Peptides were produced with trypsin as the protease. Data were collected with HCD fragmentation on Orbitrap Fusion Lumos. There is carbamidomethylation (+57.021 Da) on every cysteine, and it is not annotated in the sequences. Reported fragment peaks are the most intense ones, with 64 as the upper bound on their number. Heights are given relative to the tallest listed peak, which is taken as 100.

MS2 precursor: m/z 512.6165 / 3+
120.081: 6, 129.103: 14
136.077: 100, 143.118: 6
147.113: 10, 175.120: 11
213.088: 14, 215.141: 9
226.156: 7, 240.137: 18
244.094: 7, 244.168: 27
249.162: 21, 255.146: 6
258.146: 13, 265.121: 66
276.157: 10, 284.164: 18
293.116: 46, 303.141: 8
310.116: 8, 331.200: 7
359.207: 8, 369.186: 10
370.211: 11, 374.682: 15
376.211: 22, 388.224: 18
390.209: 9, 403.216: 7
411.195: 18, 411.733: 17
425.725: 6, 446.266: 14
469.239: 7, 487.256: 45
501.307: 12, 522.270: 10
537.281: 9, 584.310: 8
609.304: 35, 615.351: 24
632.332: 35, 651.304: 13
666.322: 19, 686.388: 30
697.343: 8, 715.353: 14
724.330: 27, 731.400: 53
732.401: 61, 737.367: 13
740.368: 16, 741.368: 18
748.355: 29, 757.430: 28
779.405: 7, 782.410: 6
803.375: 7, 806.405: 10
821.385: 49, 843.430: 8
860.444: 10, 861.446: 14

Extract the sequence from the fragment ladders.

A precursor at m/z 512.6165 with charge 3+ means a neutral mass of 1534.828 Da.

In the y series, reading runs from the C-terminus and begins at water plus a proton (19.018):
y1 147.113: +128.095 = K
y2 244.168: +97.055 = P
y3 331.200: +87.032 = S
y4 388.224: +57.024 = G
y5 501.307: +113.083 = L/I
y6 615.351: +114.044 = N
y7 686.388: +71.037 = A
y8 757.430: +71.042 = A
Remainder from the last y ion to MH+: 778.40 = unidentified residues

Take a proton (1.007) as the start and read the b series from the N-terminus:
b ion 310.116: +309.109 = unidentified residues
b ion 537.281: +227.165 = a gap, perhaps K + V
b ion 666.322: +129.041 = E
b ion 779.405: +113.083 = L/I

Putting the steps together: <gap 309.109><gap 227.165>ELAANLGSPK. This is not a full sequence. L is written for L/I.

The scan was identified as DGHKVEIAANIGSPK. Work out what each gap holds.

DGH weighs 309.107, for the gap of 309.109.
KV weighs 227.163, for the gap of 227.165.
Total: 1534.810 Da calculated, 1534.828 Da from the precursor.

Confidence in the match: 99%
Explained peaks: 129.103 (y_1-H2O), 147.113 (y_1), 226.156 (y_2-H2O), 244.168 (y_2), 310.116 (b_3), 331.200 (y_3), 370.211 (y_4-H2O), 388.224 (y_4), 390.209 (b_7++), 425.725 (b_8++), 501.307 (y_5), 537.281 (b_5), 615.351 (y_6), 666.322 (b_6), 686.388 (y_7), 757.430 (y_8), 779.405 (b_7)
Looks chimeric with: YEVGEGIEK (2+), giving 276.157 (y_2), 293.116 (b_2), 446.266 (y_4), 632.332 (y_6), 731.400 (y_7), 748.355 (b_7), 860.444 (y_8)